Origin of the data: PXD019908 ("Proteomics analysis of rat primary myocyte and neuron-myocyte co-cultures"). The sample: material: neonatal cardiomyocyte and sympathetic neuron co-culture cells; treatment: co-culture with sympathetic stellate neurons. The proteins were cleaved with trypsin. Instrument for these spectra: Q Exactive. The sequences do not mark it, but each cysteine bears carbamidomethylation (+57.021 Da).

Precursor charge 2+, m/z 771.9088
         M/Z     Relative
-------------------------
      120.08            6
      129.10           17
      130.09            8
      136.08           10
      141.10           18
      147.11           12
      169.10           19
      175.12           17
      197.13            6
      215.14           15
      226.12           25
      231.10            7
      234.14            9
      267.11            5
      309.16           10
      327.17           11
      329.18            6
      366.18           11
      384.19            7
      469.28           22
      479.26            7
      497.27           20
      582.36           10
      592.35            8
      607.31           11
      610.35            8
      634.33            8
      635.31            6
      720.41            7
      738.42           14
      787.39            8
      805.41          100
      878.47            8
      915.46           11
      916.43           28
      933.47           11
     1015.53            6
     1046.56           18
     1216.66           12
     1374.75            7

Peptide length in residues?
Its length is 16 residues.

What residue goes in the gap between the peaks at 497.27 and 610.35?
It works out to 113.08, which fits leucine or isoleucine (L/I) (residue mass 113.08).

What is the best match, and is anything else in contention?
  PAGTGLLQPTSGTQSK (confidence 0.99)

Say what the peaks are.
y1 147.11, y2 234.14, y6 607.31, y8 805.41, y9 933.47, y10 1046.56, y12 1216.66, b2 169.10, b3 226.12, b4 327.17, b5 384.19, b6 497.27, b7 610.35, b8 738.42, y1-H2O 129.10, y1-NH3 130.09, y8-H2O 787.39, y9-H2O 915.46, y9-NH3 916.43, b4-H2O 309.16, b5-H2O 366.18, b6-H2O 479.26, b7-H2O 592.35, b8-H2O 720.41, a2 141.10, a6 469.28, a7 582.36, internal GTGL 329.18

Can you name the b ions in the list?
b2, b3, b4, b5, b6, b7 and b8.